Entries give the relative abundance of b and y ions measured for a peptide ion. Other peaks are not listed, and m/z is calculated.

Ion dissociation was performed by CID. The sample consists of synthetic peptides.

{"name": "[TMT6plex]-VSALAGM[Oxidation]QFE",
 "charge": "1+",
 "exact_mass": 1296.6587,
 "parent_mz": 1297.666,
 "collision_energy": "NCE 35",
 "masses": [671.429,600.392,1150.613,811.365,728.450,1003.544,875.486,487.308,416.271,969.435,698.281,882.403,627.244,570.223,423.187],
 "heights": [1000,890,840,650,620,580,390,360,170,120,60,60,30,20,10],
 "ann": ["b5","b4","b9","y7","b6","b8","b7","b3","b2","y9","y6","y8","y5","y4","y3"]}

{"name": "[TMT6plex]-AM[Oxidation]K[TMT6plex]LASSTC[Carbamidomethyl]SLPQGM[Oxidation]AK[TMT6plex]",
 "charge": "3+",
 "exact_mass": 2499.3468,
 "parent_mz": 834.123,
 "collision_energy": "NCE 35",
 "masses": [812.944,876.481,791.892,756.402,438.744,651.370,712.886,805.501,925.499,1624.880,376.276,447.313,495.315,632.870,779.428,1027.528,1063.046,1076.597,1511.740,459.796,861.470,989.565,1163.686],
 "heights": [1000,210,200,130,70,40,40,40,40,30,20,20,20,20,20,20,20,20,20,10,10,10,10],
 "ann": ["b11 2+","y6","y13 2+","b10 2+","y6 2+","y4","b9 2+","b3","b13 2+","b11","y1","y2","b5 2+","b8 2+","y5","b15 2+","b16 2+","y8","y12","b4 2+","b12 2+","y7","b7"]}

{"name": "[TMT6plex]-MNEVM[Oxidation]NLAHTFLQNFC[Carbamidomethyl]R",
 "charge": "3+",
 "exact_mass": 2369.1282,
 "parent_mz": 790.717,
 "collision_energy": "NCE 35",
 "masses": [643.315,1085.520,984.472,1148.564,611.793,837.404,724.320,1222.579,693.839,964.443,703.365,596.261,604.296,850.400,1077.527,482.218,647.311,760.875,767.373,1098.516,1293.616,823.915,887.945,1018.500,1285.623,883.927,944.966,948.448],
 "heights": [1000,633,467,433,367,300,267,267,233,200,167,133,133,133,133,100,100,100,100,100,100,67,67,67,67,33,33,33],
 "ann": ["b9 2+","y8","y7","b8","y9 2+","y6","y5","y9","b10 2+","b6","b4","y4","b3","b5","b7","y3","y10 2+","y12 2+","b11 2+","b16 2+","y10","b12 2+","b13 2+","b15 2+","b9","y14 2+","b14 2+","y15 2+"]}

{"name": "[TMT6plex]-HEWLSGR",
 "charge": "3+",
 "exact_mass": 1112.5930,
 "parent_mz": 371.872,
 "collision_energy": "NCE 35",
 "masses": [319.172,432.257,341.679,496.272,398.221,248.639,682.351,618.336,232.140,175.119,367.229,309.672,441.737,470.248,160.090,184.118,216.632,747.378],
 "heights": [1000,830,810,380,340,160,140,130,120,70,70,60,50,40,30,30,30,10],
 "ann": ["y3","y4","b3 2+","b2","b4 2+","b2 2+","b3","y5","y2","y1","b1","y5 2+","b5 2+","b6 2+","y3 2+","b1 2+","y4 2+","y6"]}